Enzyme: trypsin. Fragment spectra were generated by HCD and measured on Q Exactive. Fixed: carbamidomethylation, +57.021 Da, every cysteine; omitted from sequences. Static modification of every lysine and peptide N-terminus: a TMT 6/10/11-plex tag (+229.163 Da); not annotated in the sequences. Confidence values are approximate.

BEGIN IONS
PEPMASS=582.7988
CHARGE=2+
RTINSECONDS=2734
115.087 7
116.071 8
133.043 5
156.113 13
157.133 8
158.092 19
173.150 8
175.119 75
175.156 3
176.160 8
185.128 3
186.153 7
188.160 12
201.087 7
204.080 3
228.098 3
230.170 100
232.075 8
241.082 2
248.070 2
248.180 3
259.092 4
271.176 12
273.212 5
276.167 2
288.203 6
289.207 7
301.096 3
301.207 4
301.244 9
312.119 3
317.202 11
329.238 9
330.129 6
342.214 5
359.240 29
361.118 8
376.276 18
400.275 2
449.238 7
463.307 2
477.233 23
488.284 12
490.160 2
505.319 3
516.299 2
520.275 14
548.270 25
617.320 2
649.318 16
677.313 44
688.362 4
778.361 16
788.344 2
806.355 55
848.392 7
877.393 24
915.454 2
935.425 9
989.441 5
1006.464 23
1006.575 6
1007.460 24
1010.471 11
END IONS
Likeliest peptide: SCAEEALR
Probability: 99%
Mods: only the fixed ones | Formula: C44[13C]4H82N13[15N]O17S | Monoisotopic mass: 1163.5808 Da | Precursor error: +2.0 ppm | Explained intensity: 73% | Measured neutral mass: 1163.583 Da | Order not fixed by the main ion series: none
Annotation:
immonium C(cam)	133.04
AL-28 internal	157.13
y1-17	158.09
y1	175.12
AL internal	185.13
AE internal	201.09
CA-28 internal	204.08
intact tag	230.17
CA internal	232.08
EE-18 internal	241.08
EE internal	259.09
y2-17	271.18
y2	288.20
a1	289.21
AEE-18 internal	312.12
b1	317.20
AEE internal	330.13
y3-17	342.21
y3	359.24
CAE internal	361.12
a2	449.24
b2	477.23
y4	488.28
CAEE internal	490.16
a3	520.28
b3	548.27
y5	617.32
a4	649.32
b4	677.31
y6	688.36
a5	778.36
b5-18	788.34
b5	806.36
y7	848.39
b6	877.39